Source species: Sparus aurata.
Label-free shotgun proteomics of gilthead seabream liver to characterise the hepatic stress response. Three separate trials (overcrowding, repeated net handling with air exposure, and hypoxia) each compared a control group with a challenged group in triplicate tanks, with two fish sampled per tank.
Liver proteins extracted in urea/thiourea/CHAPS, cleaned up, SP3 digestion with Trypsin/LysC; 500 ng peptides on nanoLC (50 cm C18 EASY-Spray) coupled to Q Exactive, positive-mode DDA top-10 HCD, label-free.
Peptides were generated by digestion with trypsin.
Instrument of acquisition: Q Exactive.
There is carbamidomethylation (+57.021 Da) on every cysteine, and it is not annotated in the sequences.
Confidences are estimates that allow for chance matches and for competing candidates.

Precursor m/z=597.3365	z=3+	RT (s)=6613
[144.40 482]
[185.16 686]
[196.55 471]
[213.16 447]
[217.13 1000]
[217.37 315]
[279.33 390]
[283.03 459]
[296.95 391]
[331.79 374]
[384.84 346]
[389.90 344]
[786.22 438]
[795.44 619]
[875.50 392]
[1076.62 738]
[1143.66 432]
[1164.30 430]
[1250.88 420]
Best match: LVGEPFAPALHLQLER, low
Neutral mass: 1788.988 Da
Explained peaks:
m/z 185.16: a2
m/z 213.16: b2
m/z 795.44: y6
m/z 1076.62: y9